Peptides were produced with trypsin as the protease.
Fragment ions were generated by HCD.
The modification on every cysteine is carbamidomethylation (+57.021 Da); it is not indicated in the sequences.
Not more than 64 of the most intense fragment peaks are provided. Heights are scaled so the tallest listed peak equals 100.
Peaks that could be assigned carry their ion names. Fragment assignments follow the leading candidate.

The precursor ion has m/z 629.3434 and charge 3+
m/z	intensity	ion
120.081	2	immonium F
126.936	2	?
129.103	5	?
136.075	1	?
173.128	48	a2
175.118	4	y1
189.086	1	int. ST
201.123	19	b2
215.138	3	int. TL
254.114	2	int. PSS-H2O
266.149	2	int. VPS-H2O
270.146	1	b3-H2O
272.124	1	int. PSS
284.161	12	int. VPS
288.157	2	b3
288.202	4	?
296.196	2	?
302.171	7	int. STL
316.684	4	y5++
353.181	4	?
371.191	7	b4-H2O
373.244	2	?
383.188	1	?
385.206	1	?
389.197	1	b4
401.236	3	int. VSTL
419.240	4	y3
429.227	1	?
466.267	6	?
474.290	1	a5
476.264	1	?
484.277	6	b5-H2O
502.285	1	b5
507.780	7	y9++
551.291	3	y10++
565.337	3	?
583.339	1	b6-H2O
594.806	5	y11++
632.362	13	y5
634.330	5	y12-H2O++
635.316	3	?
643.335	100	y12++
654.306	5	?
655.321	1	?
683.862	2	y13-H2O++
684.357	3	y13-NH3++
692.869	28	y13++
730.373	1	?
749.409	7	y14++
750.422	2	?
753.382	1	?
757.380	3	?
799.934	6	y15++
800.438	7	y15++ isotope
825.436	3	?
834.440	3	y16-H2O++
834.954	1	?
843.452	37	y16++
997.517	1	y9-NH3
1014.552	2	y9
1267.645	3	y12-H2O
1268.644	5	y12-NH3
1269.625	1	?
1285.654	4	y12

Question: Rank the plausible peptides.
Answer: TVSTLVPSSPGIDGRPFR
Confidence: 99%

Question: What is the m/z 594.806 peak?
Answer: For m/z 594.806, the assignment is y11++: the last 11 residues (SSPGIDGRPFR), charge 2+.